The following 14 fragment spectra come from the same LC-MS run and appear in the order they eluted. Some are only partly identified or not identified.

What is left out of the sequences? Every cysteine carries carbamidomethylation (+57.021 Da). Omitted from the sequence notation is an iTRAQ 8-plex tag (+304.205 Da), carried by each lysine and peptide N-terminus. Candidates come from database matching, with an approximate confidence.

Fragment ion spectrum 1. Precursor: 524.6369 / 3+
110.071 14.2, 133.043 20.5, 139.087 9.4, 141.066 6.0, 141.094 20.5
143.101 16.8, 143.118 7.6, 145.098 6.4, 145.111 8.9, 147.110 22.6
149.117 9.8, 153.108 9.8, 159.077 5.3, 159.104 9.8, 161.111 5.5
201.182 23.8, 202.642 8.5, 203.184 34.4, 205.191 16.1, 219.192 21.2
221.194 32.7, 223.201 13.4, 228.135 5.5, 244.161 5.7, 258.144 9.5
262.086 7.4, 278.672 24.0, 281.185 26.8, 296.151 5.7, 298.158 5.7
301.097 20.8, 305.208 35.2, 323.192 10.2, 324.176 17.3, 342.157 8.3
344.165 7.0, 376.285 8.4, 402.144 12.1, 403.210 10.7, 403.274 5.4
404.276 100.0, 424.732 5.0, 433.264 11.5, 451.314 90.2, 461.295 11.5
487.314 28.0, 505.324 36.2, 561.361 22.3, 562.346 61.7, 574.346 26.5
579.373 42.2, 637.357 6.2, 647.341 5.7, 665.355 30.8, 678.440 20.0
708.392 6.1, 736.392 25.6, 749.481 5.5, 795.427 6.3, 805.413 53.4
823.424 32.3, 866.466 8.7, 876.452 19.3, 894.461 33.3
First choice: VTCASAVQK
Estimated probability: 0.99
Observed mass: 1570.889 Da; Order taken from the database: none
Fragment assignments:
ion	m/z
b1+	404.276
y1+	451.314
y2-NH3+	562.346
b5-H2O+	805.413
y2+	579.373
b2+	505.324
cleaved tag	305.208
b6+	894.461
b5+	823.424
b3+	665.355
b2-H2O+	487.314
b4+	736.392
y2-H2O+	561.361
C(cam) immonium	133.043
y3+	678.440
b6-H2O+	876.452
int SAV	258.144
a6+	866.466
a1+	376.285
int TC	262.086
a5+	795.427
a3+	637.357
a4+	708.392
int AS-H2O	141.066
b3-H2O+	647.341
int VQ	228.135
y4+	749.481
int AS	159.077

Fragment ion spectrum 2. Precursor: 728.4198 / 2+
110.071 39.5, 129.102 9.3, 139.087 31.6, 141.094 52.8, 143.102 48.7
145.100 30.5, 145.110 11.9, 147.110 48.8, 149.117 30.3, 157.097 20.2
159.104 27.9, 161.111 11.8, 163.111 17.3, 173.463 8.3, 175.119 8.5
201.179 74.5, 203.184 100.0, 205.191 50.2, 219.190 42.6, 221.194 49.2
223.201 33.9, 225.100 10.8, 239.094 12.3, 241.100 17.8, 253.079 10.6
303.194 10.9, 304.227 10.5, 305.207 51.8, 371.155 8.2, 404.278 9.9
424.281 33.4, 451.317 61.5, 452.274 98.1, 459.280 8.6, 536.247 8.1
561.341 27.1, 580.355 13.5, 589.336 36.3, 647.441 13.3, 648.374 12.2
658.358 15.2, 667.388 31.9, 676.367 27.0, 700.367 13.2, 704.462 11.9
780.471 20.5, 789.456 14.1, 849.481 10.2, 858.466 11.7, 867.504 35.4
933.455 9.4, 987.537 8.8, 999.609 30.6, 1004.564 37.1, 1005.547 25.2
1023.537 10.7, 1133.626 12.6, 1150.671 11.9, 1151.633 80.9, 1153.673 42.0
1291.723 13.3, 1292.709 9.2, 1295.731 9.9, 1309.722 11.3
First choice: FHSLSEK
Estimated probability: 0.99
Observed mass: 1454.825 Da; Order taken from the database: none
Fragment assignments:
ion	m/z
b1+	452.274
y1+	451.317
H immonium	110.071
y6+	1004.564
b2+	589.336
y5+	867.504
a1+	424.281
y3+	667.388
a2+	561.341
b3+	676.367
y4+	780.471
b3-H2O+	658.358
b4+	789.456
y2+	580.355
a3+	648.374
b5-H2O+	858.466
y5-H2O+	849.481
y6-NH3+	987.537

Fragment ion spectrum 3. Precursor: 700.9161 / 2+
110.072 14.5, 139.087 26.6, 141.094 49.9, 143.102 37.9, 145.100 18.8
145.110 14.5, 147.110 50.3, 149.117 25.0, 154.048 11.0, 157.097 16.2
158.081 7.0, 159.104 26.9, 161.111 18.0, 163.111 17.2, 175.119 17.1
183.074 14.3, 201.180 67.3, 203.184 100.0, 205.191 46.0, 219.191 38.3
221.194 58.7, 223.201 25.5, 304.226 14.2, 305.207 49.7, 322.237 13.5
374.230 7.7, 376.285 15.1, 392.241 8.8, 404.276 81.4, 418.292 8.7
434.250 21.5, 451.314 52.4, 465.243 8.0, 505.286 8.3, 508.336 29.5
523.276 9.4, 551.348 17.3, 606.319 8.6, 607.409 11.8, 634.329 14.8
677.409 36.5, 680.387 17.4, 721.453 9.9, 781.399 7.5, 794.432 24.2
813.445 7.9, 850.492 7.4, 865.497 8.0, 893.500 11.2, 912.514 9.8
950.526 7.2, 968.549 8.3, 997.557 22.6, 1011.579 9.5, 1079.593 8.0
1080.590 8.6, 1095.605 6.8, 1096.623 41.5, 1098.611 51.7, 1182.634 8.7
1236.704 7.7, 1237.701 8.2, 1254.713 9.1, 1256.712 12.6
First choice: VFENVGK
Estimated probability: 0.99
Observed mass: 1399.818 Da; Order taken from the database: none
Fragment assignments:
ion	m/z
b1+	404.276
y1+	451.314
y2+	508.336
b4+	794.432
y6+	997.557
b3+	680.387
b2+	551.348
a1+	376.285
y3+	607.409
b5+	893.500
y4+	721.453
y5+	850.492
b6+	950.526

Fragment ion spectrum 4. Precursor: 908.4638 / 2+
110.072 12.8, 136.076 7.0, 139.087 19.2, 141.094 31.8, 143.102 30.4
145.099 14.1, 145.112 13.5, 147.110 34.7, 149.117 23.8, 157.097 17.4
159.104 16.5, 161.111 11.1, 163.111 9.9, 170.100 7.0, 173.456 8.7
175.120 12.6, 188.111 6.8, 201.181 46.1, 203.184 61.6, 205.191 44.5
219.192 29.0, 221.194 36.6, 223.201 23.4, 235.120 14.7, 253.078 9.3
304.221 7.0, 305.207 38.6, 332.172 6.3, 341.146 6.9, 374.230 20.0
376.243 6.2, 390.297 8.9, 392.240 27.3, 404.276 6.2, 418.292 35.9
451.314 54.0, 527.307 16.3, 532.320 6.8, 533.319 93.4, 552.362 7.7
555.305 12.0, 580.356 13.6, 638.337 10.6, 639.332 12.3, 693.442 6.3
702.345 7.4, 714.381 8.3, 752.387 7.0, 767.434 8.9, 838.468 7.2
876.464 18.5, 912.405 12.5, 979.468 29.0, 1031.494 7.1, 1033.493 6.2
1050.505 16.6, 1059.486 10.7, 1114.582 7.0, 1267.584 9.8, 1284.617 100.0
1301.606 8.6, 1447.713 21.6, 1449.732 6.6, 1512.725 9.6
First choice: SYM(+15.99)GGCFLEK
Estimated probability: 0.75
Not ruled out: something else (0.25)
Observed mass: 1814.913 Da
Fragment assignments:
ion	m/z
y1+	451.314
b1+	392.240
p-CH4SO++	876.464
a2+	527.307
y2+	580.356
b2+	555.305
b7-CH4SO+	1059.486
b3-CH4SO+	638.337
b9-CH4SO+	1301.606
b3+	702.345
b5-CH4SO+	752.387
y7+	1114.582
Y immonium	136.076
y3+	693.442

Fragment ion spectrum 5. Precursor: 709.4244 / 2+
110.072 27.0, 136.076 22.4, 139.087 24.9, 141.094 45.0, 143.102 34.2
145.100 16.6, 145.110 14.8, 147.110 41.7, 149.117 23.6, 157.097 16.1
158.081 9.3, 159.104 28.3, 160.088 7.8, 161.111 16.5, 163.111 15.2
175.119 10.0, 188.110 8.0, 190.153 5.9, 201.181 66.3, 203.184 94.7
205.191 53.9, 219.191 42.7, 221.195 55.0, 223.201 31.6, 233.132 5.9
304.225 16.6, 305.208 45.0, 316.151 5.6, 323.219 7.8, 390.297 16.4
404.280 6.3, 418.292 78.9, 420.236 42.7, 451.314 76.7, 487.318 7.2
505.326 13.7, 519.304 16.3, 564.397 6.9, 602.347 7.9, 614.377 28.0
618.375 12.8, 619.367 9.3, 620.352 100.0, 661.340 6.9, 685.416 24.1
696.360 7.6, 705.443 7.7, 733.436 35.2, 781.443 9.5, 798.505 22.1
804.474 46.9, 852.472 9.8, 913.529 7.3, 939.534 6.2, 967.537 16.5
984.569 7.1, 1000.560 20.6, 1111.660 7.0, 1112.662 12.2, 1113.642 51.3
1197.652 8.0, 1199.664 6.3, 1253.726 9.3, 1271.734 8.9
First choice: LSDIAYK
Estimated probability: 0.99
Observed mass: 1416.834 Da; Order taken from the database: none
Fragment assignments:
ion	m/z
b3+	620.352
b1+	418.292
y1+	451.314
b5+	804.474
b4+	733.436
y2+	614.377
y3+	685.416
Y immonium	136.076
y4+	798.505
y6+	1000.560
b6+	967.537
a1+	390.297
b2+	505.326
b3-H2O+	602.347
a4+	705.443
y5+	913.529
b2-H2O+	487.318
int SDI	316.151

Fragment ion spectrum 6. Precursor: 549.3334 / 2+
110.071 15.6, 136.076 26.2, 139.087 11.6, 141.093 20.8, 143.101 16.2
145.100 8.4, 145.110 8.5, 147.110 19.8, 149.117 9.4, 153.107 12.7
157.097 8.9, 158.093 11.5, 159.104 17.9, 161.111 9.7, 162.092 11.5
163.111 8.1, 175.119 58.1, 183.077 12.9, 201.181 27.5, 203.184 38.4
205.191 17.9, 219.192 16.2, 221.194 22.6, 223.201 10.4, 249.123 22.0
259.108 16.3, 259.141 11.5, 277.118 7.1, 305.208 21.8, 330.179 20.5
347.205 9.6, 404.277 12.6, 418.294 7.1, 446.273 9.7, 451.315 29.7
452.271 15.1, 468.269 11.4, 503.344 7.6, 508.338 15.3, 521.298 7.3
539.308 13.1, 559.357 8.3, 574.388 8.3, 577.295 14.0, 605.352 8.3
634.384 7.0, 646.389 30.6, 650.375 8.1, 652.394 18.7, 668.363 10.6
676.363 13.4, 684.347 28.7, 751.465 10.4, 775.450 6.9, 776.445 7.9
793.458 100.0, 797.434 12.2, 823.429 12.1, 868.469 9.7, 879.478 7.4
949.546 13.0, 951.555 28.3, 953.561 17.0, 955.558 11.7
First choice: FSLVATR
Estimated probability: 0.98
Observed mass: 1096.652 Da; Order taken from the database: A5-T6
Fragment assignments:
ion	m/z
y1+	175.119
y6+	646.389
y3-NH3+	330.179
b3+	652.394
b2+	539.308
y1-NH3+	158.093
y2-NH3+	259.141
b4+	751.465
y4+	446.273
y3+	347.205
y5+	559.357
b2-H2O+	521.298
b3-H2O+	634.384

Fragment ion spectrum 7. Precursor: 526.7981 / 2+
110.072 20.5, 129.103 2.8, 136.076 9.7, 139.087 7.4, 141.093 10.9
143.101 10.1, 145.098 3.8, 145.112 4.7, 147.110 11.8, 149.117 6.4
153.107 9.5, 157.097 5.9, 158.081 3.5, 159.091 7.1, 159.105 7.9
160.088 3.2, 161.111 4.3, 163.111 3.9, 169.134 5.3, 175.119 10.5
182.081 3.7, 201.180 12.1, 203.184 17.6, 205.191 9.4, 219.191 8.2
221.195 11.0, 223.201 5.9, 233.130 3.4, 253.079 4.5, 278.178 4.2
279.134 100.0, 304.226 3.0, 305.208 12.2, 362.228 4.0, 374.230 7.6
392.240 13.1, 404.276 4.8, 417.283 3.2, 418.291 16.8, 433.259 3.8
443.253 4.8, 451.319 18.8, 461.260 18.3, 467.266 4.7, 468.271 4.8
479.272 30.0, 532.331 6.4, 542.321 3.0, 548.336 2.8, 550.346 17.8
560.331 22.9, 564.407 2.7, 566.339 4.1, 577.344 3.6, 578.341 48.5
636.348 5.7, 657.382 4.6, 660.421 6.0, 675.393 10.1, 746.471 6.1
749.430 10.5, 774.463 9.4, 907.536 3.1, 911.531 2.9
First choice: SSVPVPY
Estimated probability: 0.98
Observed mass: 1051.582 Da; Order taken from the database: none
Fragment assignments:
ion	m/z
y2+	279.134
b3+	578.341
b2+	479.272
b3-H2O+	560.331
b2-H2O+	461.260
a3+	550.346
b1+	392.240
cleaved tag	305.208
b4+	675.393
Y immonium	136.076
b5+	774.463
a5+	746.471
b4-H2O+	657.382
y1+	182.081

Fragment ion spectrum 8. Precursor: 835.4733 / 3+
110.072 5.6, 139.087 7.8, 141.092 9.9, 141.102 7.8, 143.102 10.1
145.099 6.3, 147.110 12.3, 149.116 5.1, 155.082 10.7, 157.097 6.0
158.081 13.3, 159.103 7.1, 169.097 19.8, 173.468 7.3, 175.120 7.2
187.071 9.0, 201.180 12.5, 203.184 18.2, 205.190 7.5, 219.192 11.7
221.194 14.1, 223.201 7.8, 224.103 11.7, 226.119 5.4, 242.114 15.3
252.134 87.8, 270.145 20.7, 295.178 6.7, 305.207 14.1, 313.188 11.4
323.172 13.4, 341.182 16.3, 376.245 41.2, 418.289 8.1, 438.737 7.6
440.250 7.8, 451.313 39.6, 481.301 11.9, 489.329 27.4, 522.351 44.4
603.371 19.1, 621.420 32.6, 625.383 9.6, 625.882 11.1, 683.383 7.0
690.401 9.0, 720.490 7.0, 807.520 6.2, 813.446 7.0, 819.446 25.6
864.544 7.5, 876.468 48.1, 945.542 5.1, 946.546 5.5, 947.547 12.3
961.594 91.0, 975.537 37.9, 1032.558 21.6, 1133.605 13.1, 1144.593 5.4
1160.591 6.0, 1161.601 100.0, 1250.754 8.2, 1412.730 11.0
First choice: AINSEGVGEPATIPGSVVAK
Estimated probability: 0.99
Observed mass: 2503.398 Da; Order taken from the database: P10-I13
Fragment assignments:
ion	m/z
b9+	1161.601
y7+	961.594
int PAT-H2O	252.134
b6+	876.468
y2+	522.351
b1+	376.245
y1+	451.313
b7+	975.537
y3+	621.420
b2+	489.329
b5+	819.446
b8+	1032.558
int PAT	270.145
int PA	169.097
b3+	603.371
int PGSV	341.182
int PGS	242.114
a9+	1133.605
a7+	947.547
y7++	481.301
int PGS-H2O	224.103
b12-H2O+	1412.730
int PG	155.082
b4+	690.401
int EG	187.071
int PA-CO	141.102
int PGSVV	440.250
y6+	864.544
y4+	720.490
y5+	807.520
int GV	157.097

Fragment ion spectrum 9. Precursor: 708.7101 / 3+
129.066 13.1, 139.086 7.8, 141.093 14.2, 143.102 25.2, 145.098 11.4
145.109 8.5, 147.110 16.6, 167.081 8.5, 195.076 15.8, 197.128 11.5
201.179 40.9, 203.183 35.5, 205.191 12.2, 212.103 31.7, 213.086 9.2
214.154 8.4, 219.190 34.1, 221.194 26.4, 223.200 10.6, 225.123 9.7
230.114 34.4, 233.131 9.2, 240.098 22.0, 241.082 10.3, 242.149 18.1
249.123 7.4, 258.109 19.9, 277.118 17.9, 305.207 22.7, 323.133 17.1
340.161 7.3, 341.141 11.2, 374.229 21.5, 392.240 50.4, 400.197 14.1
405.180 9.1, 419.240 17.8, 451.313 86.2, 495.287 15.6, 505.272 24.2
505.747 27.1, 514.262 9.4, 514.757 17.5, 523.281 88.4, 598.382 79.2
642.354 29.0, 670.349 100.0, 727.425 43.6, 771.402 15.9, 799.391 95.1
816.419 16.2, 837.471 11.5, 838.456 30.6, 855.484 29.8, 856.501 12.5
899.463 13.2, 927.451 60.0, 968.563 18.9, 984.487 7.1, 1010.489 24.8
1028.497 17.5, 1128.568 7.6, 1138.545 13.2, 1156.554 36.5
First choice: SMFEQTQIQEFK
Estimated probability: 0.99
Observed mass: 2123.108 Da; Order taken from the database: none
Fragment assignments:
ion	m/z
b3+	670.349
b4+	799.391
b2+	523.281
y1+	451.313
y2+	598.382
b5+	927.451
b1+	392.240
y3+	727.425
b7+	1156.554
int QT	230.114
int QT-H2O	212.103
y4-NH3+	838.456
y4+	855.484
a3+	642.354
b6-H2O+	1010.489
b2-H2O+	505.272
int EQ-H2O	240.098
int EQ	258.109
y5+	968.563
int QI	242.149
int FE	277.118
y4-H2O++	419.240
b6+	1028.497
a2+	495.287
b7-H2O+	1138.545
y4-H2O+	837.471
int QI-CO	214.154
int FE-CO	249.123

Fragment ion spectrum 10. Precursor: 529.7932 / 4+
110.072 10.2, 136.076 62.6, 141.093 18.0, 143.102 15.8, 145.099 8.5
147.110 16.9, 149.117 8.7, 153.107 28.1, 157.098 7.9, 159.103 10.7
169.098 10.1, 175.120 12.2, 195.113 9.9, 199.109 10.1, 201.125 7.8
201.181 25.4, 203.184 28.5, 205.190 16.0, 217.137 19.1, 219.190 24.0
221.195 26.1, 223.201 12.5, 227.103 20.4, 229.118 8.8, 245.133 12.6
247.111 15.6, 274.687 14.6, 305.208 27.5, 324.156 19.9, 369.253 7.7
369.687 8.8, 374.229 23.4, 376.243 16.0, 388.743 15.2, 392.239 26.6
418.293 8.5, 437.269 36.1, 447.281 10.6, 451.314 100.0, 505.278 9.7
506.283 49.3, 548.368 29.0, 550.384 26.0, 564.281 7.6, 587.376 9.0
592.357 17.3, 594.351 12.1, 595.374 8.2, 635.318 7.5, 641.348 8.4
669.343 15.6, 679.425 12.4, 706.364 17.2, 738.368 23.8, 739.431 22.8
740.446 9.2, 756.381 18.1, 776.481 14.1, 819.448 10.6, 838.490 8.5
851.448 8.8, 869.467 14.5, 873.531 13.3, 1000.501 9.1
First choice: SNYSIMLEPPEVK picked at isotope +1
Estimated probability: 0.99
Observed mass: 2115.144 Da (M+1 peak); Order taken from the database: L7-E8
Fragment assignments:
ion	m/z
y1+	451.314
Y immonium	136.076
b2+	506.283
y5++	437.269
b1+	392.239
y2+	550.384
b4-H2O+	738.368
int EPP	324.156
b4+	756.381
b3+	669.343
y4++	388.743
b5+	869.467
y4+	776.481
y5+	873.531
y3+	679.425
b6+	1000.501
b5-H2O+	851.448
a3+	641.348

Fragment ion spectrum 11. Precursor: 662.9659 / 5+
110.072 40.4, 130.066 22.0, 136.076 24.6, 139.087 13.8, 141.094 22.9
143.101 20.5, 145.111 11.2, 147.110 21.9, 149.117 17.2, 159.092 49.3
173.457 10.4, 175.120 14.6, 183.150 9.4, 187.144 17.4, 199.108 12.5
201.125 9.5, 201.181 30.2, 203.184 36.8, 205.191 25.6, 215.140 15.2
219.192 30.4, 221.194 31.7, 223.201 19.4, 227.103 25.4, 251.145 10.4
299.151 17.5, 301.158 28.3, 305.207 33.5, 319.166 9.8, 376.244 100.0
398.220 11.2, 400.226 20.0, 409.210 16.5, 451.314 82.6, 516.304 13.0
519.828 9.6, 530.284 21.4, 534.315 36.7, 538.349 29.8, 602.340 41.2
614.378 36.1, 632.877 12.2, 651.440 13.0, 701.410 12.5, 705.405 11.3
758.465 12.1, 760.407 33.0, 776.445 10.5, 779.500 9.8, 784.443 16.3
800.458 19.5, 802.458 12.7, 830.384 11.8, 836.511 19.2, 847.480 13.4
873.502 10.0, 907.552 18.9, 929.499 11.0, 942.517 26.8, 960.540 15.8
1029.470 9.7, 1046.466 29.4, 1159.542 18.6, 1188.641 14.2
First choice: APEVTILEPLKDVHLSEGQDAHFR picked at isotope +1
Estimated probability: 0.90
Observed mass: 3309.793 Da (M+1 peak); Order taken from the database: P2-E3, I6-H14, S16-E17, G18-D20, A21-F23
Fragment assignments:
ion	m/z
b1+	376.244
b3+	602.340
H immonium	110.072
y9+	1046.466
y4+	530.284
y10+	1159.542
b5-H2O+	784.443
y1+	175.120
b5+	802.458
b4+	701.410
int PLKD	758.465
y7+	830.384

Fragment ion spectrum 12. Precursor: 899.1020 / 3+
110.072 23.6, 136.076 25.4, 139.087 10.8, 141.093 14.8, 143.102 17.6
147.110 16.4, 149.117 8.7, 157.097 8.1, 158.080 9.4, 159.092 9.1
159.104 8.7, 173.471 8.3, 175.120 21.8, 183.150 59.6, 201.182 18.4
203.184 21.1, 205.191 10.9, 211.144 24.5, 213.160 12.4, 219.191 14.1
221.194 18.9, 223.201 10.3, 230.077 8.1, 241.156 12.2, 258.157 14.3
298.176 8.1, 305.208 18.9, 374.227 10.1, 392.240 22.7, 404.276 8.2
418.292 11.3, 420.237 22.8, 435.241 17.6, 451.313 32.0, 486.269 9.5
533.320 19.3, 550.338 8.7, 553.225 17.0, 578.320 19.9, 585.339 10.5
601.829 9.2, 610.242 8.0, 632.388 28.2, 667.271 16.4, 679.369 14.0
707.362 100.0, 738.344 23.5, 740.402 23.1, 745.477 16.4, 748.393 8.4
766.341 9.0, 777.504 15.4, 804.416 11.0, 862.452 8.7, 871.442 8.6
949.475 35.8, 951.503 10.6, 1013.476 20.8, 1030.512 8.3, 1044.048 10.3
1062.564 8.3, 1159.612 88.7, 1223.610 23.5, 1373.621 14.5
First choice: SWEPPENDGGVPISNYVVEM(+15.99)R
Estimated probability: 0.90
Observed mass: 2694.284 Da; Order taken from the database: P5-E6, N7-G10, P12-I13, S14-M20
Fragment assignments:
ion	m/z
b3+	707.362
y10-CH4SO+	1159.612
y8-CH4SO+	949.475
Y immonium	136.076
y10+	1223.610
b1+	392.240
y1+	175.120
y8+	1013.476
b2+	578.320
int PPEND	553.225
b10+	1373.621
y2-CH4SO+	258.157
a3+	679.369
b4+	804.416
y4-CH4SO+	486.269
W immonium	159.092
a2+	550.338
y6-CH4SO+	748.393
b6+	1030.512
int PIS	298.176
int DGG	230.077
int PPENDG	610.242

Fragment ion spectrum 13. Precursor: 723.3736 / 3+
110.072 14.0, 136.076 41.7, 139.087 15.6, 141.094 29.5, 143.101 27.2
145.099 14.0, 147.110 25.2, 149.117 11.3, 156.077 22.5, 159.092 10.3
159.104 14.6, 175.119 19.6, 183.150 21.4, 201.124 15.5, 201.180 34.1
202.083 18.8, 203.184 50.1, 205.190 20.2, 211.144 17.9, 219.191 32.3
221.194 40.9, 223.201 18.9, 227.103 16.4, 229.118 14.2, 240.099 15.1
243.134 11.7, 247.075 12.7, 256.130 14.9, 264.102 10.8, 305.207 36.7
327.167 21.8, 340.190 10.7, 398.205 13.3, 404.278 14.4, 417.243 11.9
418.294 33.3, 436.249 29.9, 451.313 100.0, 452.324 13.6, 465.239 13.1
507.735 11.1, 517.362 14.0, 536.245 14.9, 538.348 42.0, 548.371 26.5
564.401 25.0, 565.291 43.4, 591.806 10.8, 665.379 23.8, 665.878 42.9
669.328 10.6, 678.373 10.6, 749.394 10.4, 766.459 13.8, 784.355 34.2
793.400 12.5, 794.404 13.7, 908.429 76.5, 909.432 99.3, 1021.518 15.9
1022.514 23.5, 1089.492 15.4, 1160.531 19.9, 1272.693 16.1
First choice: CGFDFTGALEDISK
Estimated probability: 0.99
Observed mass: 2167.099 Da; Order taken from the database: G2-F3, F5-G7, L9-E10, D11-I12
Fragment assignments:
ion	m/z
y1+	451.313
y2+	538.348
b4+	784.355
b8+	1160.531
b7+	1089.492
y4+	766.459
b1+	465.239
b3+	669.328

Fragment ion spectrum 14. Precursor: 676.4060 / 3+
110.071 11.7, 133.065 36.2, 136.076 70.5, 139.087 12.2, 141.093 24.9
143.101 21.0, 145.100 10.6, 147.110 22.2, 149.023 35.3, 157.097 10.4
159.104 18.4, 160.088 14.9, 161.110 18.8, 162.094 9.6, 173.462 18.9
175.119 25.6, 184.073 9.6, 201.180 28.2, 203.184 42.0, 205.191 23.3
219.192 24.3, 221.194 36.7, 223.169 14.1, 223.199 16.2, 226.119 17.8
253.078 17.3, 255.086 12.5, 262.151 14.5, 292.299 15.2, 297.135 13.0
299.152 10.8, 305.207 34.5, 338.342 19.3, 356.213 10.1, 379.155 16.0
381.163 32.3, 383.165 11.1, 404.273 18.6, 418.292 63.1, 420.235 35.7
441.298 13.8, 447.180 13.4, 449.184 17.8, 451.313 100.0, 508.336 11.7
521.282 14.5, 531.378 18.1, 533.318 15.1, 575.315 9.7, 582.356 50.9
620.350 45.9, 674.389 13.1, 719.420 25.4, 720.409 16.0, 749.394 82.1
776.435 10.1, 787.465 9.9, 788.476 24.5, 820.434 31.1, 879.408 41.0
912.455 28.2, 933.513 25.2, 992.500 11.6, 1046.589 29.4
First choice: IAEGIPQLLIVLTADR picked at isotope +1
Estimated probability: 0.40
Not ruled out: IAEGIPQ(+0.98)LLIVLTADR (0.05); something else (0.55)
Either deamidation, or the instrument picked a heavier isotope.
Observed mass: 2026.196 Da (M+1 peak)
Fragment assignments, assuming the first:
ion	m/z
b1+	418.292
y1+	175.119
b5+	788.476
y6+	674.389
y7+	787.465
y5+	575.315

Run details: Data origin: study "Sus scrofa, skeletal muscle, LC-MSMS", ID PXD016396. The material is from Sus scrofa domesticus. Weaned piglets were fed a control diet (1.31% lysine), a lysine-deficient diet (0.83%), or a lysine-deficient diet followed by rescue with the control level, to test whether satellite cells and the mTORC1 pathway mediate lysine-driven muscle growth. Longissimus dorsi muscle from day 28 was analysed by 8-plex iTRAQ proteomics, with the three diet groups multiplexed in each run. Conditions of this sample: run type: fraction series; strain: Duroc x Landrace x Large White crossbred; material: longissimus dorsi skeletal muscle; multiplexed diets: control (1.31% lysine), lysine deficiency (0.83% lysine), lysine rescue, pooled reference; fraction: 14. Proteins were digested with trypsin. Recorded with HCD fragmentation (instrument: Orbitrap Fusion).